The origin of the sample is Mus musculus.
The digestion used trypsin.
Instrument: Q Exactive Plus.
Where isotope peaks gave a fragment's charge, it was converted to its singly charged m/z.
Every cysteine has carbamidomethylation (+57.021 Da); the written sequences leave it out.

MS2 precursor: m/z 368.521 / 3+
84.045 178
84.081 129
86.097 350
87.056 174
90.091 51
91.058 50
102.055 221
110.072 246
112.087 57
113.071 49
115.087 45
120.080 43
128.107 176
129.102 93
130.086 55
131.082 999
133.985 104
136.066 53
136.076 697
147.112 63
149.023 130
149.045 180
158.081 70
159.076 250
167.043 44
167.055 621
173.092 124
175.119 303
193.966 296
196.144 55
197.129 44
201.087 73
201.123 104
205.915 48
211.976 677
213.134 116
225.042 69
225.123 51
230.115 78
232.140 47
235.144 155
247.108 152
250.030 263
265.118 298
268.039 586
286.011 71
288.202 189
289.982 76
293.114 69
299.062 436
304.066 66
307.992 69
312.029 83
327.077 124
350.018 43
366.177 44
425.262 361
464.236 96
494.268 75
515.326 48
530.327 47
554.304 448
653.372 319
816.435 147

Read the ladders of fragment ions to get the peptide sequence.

With m/z 368.521 and charge 3+, the precursor has a neutral mass of 1102.541 Da.

Beginning at water plus a proton (19.018), read the y ions from the C-terminus:
y1 175.119: +156.101 = R
y2 288.202: +113.083 = L/I
y3 425.262: +137.060 = H
y4 554.304: +129.042 = E
y5 653.372: +99.068 = V
y6 816.435: +163.063 = Y
From the last y ion up to MH+: 287.11 = a gap (could be T + W, in either order)

Sequence with mass gaps: [gap 287.11]YVEHLR. Read L as L or I.

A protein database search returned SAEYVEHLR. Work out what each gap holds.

The gap of 287.11 is SAE, calculated 287.112.
Its calculated mass is 1102.541 Da, and the precursor gives 1102.541.

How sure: 99%
Matched peaks: 84.045 imm. E-H2O, 86.097 imm. L/I, 102.055 imm. E, 110.072 imm. H, 112.087 imm. R-NH3, 131.082 a2, 136.076 imm. Y, 159.076 b2, 175.119 y1, 213.134 y3++, 288.202 y2, 366.177 VEH internal, 425.262 y3, 464.236 y7-H2O++, 554.304 y4, 653.372 y5, 816.435 y6